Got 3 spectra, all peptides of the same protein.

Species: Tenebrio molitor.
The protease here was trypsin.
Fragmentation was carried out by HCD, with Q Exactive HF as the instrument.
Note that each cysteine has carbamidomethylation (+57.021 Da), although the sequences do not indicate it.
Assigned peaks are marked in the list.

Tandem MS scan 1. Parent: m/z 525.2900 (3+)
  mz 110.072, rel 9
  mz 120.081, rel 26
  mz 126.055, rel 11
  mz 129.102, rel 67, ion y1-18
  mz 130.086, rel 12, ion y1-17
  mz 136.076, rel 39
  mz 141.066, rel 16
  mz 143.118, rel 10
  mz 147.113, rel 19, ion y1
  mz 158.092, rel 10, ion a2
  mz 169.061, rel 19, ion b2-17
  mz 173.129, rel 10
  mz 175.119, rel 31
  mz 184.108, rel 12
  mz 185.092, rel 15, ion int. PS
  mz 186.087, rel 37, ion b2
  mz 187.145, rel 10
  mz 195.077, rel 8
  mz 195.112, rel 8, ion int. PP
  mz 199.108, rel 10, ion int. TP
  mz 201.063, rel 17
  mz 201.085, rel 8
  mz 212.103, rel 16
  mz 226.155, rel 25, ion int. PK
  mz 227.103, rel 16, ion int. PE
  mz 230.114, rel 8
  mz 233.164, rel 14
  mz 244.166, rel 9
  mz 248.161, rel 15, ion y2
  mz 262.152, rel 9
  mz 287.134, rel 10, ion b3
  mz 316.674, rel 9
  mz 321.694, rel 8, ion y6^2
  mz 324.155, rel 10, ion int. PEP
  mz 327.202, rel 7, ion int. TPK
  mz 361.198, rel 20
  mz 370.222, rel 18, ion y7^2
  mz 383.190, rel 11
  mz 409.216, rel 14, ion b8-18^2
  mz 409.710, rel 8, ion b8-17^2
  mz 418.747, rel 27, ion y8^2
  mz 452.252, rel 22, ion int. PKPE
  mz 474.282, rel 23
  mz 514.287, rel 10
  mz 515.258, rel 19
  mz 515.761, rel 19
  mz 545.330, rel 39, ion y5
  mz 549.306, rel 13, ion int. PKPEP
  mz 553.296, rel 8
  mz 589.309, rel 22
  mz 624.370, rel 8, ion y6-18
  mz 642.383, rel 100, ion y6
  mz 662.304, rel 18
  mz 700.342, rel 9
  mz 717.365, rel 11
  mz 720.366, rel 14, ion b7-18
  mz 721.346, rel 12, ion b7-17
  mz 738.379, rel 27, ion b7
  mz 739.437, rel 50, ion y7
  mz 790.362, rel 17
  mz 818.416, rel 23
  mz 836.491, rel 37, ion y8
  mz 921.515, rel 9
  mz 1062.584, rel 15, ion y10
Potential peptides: {"ANTPKPEPPPPSITK": "very high, 99%"}
Likely also present: QTTQDIWR, 2+, precursor 524.26. Ions: y1 175.119, b2 230.114, y2 361.198, y3 474.282, y4 589.309, y5 717.365, y6 818.416

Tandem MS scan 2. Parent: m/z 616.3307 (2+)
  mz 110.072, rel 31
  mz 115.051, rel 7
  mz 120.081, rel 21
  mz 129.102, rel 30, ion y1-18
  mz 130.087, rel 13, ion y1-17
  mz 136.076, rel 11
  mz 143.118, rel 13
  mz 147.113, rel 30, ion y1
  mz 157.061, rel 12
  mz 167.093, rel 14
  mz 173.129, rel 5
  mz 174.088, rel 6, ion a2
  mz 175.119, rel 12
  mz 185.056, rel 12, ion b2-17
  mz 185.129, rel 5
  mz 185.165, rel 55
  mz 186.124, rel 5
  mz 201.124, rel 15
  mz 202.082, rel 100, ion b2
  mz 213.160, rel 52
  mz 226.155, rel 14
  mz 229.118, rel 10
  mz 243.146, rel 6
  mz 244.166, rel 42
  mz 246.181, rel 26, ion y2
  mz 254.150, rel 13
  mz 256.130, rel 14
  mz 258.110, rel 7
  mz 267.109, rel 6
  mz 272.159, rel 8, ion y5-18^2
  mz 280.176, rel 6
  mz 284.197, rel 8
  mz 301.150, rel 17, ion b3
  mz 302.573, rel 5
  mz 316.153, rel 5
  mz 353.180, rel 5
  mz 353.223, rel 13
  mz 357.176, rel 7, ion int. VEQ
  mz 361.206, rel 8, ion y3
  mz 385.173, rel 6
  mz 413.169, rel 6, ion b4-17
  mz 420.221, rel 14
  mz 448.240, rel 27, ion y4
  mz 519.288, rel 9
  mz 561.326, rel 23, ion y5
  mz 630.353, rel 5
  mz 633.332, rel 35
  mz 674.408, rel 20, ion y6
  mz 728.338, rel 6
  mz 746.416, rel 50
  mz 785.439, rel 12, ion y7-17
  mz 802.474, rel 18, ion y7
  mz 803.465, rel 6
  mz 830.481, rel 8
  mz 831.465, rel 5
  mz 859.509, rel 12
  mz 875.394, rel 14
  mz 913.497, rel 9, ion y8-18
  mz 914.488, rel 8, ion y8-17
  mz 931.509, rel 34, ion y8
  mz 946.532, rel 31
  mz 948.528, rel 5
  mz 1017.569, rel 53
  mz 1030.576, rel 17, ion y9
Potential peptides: {"SNVEQILSDVK": "very high, 99%"}
Likely also present: VLASIINVSTGR, 2+, precursor 615.36. Ions: y1 175.119, b2 213.160, b3 284.197, y4 420.221, y5 519.288, y6 633.332, y7 746.416, y9 946.532, y10 1017.569

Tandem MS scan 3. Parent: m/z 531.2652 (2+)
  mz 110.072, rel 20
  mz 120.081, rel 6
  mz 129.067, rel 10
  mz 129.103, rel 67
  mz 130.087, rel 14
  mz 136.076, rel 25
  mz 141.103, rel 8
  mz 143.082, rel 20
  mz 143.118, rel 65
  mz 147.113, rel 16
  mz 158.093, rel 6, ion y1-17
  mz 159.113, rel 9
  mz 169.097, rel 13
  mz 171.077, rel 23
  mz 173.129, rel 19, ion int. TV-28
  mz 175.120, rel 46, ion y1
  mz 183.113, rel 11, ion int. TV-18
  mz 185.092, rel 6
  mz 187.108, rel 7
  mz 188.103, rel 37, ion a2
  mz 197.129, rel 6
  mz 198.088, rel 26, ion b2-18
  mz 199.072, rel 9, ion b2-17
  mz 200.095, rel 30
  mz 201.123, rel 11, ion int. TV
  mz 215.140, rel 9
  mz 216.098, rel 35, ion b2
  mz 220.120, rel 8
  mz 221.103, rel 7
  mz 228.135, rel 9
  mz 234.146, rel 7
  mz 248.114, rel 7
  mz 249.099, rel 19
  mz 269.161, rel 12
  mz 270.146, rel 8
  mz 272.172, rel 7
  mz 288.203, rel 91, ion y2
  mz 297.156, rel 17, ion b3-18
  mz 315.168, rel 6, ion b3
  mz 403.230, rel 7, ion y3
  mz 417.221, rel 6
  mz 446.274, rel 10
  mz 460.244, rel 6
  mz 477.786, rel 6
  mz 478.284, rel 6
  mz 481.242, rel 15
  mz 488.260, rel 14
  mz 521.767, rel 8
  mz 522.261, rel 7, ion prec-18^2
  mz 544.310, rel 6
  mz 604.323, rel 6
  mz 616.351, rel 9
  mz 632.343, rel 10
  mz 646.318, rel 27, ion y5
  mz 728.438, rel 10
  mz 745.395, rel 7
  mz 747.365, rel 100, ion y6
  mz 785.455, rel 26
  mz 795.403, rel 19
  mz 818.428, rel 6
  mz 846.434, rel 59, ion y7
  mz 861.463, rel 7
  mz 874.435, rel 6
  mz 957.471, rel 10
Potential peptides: {"NTVTNEDIR": "very high, 99%"}

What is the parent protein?
Paramyosin (GEV33_012666, A0A8J6L7Z8).

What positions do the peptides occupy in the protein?
NTVTNEDIR (25-33), ANTPKPEPPPPSITK (144-158), SNVEQILSDVK (262-272).

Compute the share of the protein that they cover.
6% of the protein: 35 of 544 residues.